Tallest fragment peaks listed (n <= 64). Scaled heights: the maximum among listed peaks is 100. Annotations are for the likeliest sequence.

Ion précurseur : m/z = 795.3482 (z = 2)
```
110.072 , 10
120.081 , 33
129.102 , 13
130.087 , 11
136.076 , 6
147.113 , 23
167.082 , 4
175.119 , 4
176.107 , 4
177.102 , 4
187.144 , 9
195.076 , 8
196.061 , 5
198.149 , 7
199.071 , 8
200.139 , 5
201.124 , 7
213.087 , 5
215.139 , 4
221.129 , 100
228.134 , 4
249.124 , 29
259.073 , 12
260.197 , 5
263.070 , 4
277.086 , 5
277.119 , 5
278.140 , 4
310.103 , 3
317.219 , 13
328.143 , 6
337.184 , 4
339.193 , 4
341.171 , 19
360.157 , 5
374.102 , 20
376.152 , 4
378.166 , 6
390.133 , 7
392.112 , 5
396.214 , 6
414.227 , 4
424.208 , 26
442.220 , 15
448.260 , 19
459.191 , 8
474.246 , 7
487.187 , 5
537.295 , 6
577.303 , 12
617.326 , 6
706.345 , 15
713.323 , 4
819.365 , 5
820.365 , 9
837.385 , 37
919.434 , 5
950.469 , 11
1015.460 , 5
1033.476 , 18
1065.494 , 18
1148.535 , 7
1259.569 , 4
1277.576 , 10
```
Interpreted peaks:
* 147.113 = y1 +K
* 260.197 = y2 +I
* 317.219 = y3 +G
* 448.260 = y4 +M
* 577.303 = y5 +E
* 706.345 = y6 +E
* 837.385 = y7 +M
* 950.469 = y8 +I
* 1065.494 = y9 +D
* 249.124 = b2 +TF
* 378.166 = b3 +E
* 129.102 = y1-H2O
* 130.087 = y1-NH3
* 820.365 = y7-NH3
* 1148.535 = y10-CH4SO
* 1277.576 = y11-CH4SO
* 360.157 = b3-H2O
* 221.129 = a2
* 259.073 = internal EM(+15.99)-H2O
* 263.070 = internal M(+15.99)D
* 277.086 = internal EM(+15.99)
* 277.119 = internal FE
* 374.102 = internal EM(+15.99)D-H2O
* 376.152 = internal M(+15.99)DI
* 390.133 = internal MEE
* 392.112 = internal EM(+15.99)D
* 120.081 = immonium F
Peptide: TFEM(+15.99)DIMEEMGIK (99%)
Mods: oxidation on M4 | Precursor error: -0.3 ppm | Residues the ladder does not order: T1-F2

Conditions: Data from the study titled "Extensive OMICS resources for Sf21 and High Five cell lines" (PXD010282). Organisms in this study: Spodoptera frugiperda and Trichoplusia ni. The sample was digested using trypsin. Peaks come from MaxQuant's processed lists, in which most multiply charged fragments are given as 1+.